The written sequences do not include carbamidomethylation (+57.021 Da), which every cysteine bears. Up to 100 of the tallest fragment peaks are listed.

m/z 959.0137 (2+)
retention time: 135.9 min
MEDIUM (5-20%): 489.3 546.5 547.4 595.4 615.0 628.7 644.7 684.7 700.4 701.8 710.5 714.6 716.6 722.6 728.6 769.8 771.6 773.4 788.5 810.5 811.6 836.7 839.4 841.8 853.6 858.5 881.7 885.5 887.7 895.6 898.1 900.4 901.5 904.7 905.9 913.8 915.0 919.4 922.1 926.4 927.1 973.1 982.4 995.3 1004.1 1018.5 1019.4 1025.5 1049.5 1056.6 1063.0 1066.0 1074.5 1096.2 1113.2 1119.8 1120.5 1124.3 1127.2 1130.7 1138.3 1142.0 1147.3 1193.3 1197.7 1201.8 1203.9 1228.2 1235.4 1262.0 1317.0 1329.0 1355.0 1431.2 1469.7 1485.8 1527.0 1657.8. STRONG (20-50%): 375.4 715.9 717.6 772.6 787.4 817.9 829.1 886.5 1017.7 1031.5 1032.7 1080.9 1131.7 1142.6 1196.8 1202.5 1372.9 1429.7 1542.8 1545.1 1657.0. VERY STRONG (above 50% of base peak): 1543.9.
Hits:
  DFGLIGLAVMGQ(deam)NLILNGA: tentative, 55%
  DFGLIGLAVMGQN(deam)LILNGA: speculative, 15%
  DFGLIGLAVMGQNLILN(deam)GA: speculative, 10%
Measured neutral mass: 1916.013 Da
Peak identities for the first candidate: 546.5 b5, 714.6 y7, 787.4 b8, 788.5 b8 M+1, 858.5 a9, 886.5 b9, 887.7 b9 M+1, 900.4 y9, 1017.7 b10, 1031.5 y10, 1056.6 b11-H2O, 1074.5 b11, 1130.7 y11, 1201.8 y12, 1543.9 b15, 1657.0 b16, 1657.8 b16 M+1

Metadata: The material is from Schizosaccharomyces pombe OY26. Recorded for this sample: strain: oy26; material: whole cell lysate; extract: in-gel digest with AspN. Protease for the digest: Asp-N. MS/MS on LTQ Orbitrap Elite, fragmentation by CID. Fragment m/z values are accurate only to about 0.5.